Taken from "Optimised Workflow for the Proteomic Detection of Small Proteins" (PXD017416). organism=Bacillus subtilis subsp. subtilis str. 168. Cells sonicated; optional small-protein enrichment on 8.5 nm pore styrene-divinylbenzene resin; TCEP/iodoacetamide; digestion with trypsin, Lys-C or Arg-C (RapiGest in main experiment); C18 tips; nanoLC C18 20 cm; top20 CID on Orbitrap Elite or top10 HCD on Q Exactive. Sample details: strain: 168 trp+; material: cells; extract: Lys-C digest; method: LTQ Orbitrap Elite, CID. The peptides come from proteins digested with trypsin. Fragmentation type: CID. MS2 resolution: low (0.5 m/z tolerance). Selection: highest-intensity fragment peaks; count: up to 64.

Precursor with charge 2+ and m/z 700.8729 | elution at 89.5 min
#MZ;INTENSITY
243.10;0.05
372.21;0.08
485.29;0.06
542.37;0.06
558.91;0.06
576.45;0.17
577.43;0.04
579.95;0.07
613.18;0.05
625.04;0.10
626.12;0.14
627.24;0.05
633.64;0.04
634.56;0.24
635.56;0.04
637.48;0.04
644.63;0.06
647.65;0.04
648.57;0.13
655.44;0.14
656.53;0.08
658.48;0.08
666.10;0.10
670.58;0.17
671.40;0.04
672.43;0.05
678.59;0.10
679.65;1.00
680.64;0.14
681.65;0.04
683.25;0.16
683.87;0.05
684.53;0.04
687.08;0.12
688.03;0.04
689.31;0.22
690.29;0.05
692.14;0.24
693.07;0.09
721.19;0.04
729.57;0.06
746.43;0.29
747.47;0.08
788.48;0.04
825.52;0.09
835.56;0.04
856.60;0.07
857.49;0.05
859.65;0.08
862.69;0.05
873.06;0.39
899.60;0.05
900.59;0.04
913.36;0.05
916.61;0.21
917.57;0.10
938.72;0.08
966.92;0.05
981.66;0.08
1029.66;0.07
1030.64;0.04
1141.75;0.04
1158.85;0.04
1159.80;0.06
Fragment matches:
- y(4), 576.45
- y(5), 689.31
- y(6), 746.43
- y(7), 859.65
- y(8), 916.61
- y(9), 1029.66
- y(10)^2, 579.95
- b(2), 243.10
- b(3), 372.21
- b(4), 485.29
- b(5), 542.37
- b(6), 655.44
- b(8), 825.52
- b(9), 981.66
- b(11)^2, 634.56
- y(5)-NH3, 672.43
- y(8)-NH3, 899.60
- b(6)-H2O, 637.48
- prec-H2O^2, 692.14
- y(4) iso1, 577.43
- b(6) iso1, 656.53
- y(5) iso1, 690.29
- y(6) iso1, 747.47
- y(8)-NH3 iso1, 900.59
- y(8) iso1, 917.57
- y(9) iso1, 1030.64
Top hit: LEELGLGLRK(carb)DD
Assignment confidence: 90%
Theoretical neutral mass: 1399.7307 Da
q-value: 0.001
Source protein: DNA-directed RNA polymerase subunit alpha (rpoA, P20429)
Organism: Bacillus subtilis
Precursor neutral mass: 1399.731 Da
Order not shown by the fragments: L1-E2, K10-D11